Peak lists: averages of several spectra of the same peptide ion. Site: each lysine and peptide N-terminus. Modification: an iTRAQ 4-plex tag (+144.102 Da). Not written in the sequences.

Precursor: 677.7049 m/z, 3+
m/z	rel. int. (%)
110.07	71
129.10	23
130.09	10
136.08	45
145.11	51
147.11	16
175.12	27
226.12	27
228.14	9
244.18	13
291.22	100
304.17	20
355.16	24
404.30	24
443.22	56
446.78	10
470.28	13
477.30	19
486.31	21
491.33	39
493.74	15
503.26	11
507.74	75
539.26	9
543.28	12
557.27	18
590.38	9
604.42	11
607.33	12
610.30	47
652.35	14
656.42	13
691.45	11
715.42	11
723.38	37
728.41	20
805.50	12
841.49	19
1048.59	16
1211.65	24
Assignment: VPEHYDEVLNSLSIK - confident, 99%
Molecular formula: C86[13C]6H147N21[15N]2O28; Calculated monoisotopic mass: 2030.0928 Da; Explained intensity: 57%; Bonds covered: 12 of 14
Annotation: 110.07 -> immonium H; 136.08 -> immonium Y; 145.11 -> cleaved tag; 228.14 -> internal LN; 244.18 -> b1; 291.22 -> y1; 304.17 -> b4(2+); 404.30 -> y2; 443.22 -> b6(2+); 470.28 -> b3; 491.33 -> y3; 507.74 -> b7(2+); 557.27 -> b8(2+); 604.42 -> y4; 607.33 -> b4; 691.45 -> y5; 805.50 -> y6

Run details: Sample organism: Plasmodium falciparum. Fragmented using HCD.